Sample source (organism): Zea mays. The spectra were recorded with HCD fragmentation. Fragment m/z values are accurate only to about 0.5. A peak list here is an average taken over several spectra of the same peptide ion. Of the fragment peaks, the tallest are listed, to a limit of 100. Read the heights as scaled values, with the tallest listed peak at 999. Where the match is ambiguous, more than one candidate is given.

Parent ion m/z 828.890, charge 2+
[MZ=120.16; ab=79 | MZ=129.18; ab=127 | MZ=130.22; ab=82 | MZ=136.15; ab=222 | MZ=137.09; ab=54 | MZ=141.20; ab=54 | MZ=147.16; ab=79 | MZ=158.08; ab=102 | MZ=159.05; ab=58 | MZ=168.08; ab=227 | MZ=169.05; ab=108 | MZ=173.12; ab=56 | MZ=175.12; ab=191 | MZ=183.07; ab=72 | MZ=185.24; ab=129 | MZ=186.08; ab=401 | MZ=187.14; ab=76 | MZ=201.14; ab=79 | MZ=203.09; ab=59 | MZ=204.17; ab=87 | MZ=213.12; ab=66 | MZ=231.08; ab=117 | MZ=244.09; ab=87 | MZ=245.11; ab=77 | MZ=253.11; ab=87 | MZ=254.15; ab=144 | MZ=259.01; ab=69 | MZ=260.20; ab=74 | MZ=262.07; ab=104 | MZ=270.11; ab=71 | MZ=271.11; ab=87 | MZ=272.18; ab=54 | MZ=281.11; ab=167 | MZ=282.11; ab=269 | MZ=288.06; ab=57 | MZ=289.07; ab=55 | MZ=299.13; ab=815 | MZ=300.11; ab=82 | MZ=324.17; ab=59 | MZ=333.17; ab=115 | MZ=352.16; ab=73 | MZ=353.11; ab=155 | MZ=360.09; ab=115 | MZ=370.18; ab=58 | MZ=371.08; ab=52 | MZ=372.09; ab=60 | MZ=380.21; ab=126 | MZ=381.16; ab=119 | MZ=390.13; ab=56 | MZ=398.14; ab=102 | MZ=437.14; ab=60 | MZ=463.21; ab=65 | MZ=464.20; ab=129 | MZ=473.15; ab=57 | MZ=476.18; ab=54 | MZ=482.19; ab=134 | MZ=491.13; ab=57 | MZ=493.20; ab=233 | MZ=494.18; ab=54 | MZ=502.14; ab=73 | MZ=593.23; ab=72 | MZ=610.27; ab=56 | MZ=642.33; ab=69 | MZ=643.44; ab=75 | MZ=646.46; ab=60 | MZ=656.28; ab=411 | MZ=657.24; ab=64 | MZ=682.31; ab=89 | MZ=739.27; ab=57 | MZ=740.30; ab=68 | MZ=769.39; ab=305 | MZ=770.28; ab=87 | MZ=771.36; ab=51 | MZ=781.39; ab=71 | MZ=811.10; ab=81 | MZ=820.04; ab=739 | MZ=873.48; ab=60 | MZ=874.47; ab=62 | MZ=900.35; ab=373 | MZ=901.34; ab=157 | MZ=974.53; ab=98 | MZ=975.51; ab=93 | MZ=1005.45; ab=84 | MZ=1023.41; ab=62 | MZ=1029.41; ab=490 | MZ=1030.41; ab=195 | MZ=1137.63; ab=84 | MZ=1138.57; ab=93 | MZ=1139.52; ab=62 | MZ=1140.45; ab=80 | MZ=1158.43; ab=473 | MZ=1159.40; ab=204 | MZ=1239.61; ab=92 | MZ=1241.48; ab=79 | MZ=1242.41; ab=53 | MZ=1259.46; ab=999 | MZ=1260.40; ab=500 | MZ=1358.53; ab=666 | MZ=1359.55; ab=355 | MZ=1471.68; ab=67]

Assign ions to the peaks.
1259.46 y10, 299.13 b3, 820.04 parent-H2O^2, 1358.53 y11, 1260.40 y10 isotope, 1029.41 y8, 1158.43 y9, 656.28 y5, 186.08 b2, 900.35 y7, 1359.55 y11 isotope, 769.39 y6, 282.11 b3-NH3, 493.20 y4, 168.08 b2-H2O, 136.15 immonium Y, 1159.40 y9 isotope, 1030.41 y8 isotope, 175.12 y1, 281.11 b3-H2O, 901.34 y7 isotope, 482.19 b5-NH3, 380.21 b4-H2O, 333.17 y3, 262.07 y2, 398.14 b4, 158.08 a2 or y1-NH3, 271.11 a3, 770.28 y6 isotope, 244.09 y2-H2O, 1140.45 y9-H2O, 1241.48 y10-H2O, 740.30 b7-NH3, 1471.68 y12, 657.24 y5 isotope, 370.18 a4, 739.27 b7-H2O, 610.27 b6-H2O, 494.18 y4 isotope, 476.18 y4-NH3

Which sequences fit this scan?
QGIVTEEMLYC(+57.02)ASR, probability 0.99